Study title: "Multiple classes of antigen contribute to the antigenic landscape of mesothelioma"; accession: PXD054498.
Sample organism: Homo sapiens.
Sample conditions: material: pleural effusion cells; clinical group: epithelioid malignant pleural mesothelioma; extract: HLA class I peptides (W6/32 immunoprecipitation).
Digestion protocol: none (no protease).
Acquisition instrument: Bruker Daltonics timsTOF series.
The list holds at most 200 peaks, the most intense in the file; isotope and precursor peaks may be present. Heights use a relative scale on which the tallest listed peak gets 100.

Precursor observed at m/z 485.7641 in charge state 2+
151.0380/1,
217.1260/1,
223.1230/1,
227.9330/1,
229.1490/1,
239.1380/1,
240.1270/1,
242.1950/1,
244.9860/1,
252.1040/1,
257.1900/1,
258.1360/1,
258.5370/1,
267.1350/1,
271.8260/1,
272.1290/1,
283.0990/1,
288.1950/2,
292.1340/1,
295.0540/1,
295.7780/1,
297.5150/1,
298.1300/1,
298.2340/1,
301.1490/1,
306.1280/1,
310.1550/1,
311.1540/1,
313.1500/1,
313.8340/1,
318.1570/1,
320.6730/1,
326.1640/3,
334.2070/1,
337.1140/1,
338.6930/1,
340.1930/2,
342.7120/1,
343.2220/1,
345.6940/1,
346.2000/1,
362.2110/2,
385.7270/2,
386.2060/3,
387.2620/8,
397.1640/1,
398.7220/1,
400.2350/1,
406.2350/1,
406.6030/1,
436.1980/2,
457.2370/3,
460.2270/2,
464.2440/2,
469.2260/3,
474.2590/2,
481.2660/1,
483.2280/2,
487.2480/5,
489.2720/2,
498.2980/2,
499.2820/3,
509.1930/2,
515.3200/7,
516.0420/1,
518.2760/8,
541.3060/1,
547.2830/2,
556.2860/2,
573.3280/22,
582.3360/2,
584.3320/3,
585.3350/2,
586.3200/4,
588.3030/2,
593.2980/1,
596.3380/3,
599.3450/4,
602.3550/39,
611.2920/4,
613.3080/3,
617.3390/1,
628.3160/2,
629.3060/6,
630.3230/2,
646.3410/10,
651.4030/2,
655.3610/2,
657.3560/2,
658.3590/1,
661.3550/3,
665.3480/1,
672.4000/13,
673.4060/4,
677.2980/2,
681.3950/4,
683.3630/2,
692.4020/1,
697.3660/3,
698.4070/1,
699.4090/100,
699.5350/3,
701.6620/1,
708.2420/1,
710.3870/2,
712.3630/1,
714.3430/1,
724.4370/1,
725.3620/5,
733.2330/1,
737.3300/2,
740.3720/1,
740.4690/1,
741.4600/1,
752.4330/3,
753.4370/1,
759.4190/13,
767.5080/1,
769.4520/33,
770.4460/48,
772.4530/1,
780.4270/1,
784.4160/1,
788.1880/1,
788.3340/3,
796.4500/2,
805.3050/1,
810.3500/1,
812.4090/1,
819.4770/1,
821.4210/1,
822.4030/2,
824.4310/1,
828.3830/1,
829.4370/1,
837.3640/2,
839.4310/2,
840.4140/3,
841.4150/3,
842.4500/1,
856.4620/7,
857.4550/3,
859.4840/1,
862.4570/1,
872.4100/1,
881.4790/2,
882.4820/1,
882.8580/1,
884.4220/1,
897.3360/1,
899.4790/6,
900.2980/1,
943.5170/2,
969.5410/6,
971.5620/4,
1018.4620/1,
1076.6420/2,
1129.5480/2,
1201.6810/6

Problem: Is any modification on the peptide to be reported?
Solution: None to report.

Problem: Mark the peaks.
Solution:
m/z 288.20: y2 +RL
m/z 387.26: y3 +V
m/z 515.32: y4 +Q
m/z 602.36: y5 +S
m/z 699.41: y6 +P
m/z 770.45: y7 +A
m/z 385.73: y7(2+)
m/z 899.48: y8 +E
m/z 272.13: b3 +AEA
m/z 683.36: b7
m/z 839.43: b8 +R
m/z 498.30: y4-17
m/z 584.33: y5-18
m/z 681.40: y6-18
m/z 752.43: y7-18
m/z 881.48: y8-18
m/z 665.35: b7-18
m/z 821.42: b8-18
m/z 822.40: b8-17
m/z 313.15: int(PSQ)
m/z 585.34: y5-18 13C
m/z 753.44: y7-18 13C
m/z 882.48: y8-18 13C

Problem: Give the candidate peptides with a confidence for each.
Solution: AEAPSQVRL
ID confidence: high, 99%

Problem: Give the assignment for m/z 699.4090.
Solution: m/z 699.4090 is identified as y6, representing the last 6 residues (PSQVRL), charge 1+.